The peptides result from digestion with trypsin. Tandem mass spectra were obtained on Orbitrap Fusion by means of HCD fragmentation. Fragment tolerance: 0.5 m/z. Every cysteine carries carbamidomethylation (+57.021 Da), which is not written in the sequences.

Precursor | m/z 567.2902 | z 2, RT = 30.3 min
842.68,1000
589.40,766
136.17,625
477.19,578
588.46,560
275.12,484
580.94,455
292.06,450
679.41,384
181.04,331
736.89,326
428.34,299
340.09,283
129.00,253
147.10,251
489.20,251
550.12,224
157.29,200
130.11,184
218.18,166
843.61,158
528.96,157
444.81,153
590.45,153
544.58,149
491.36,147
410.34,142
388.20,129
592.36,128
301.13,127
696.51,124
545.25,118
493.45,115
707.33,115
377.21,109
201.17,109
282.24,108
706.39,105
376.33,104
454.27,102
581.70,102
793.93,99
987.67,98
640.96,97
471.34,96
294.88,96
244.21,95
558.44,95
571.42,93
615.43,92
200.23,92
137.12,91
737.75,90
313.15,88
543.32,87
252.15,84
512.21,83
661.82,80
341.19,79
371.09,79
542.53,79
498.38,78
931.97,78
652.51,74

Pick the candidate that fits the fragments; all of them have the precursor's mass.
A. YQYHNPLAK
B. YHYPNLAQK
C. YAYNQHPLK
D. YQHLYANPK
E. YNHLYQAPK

YQYHNPLAK, labeled A.

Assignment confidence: 0.99
Peak labels: y7 at 842.68 | b2-NH3 at 275.12 | b2 at 292.06 | y6 at 679.41 | y4 at 428.34 | y1 at 147.10 | y2 at 218.18 | y7 13C at 843.61 | b4 at 592.36 | y2-NH3 at 201.17 | b5 at 706.39 | p-H2O(2+) at 558.44 | y2-H2O at 200.23 | y3-H2O at 313.15 | y5 at 542.53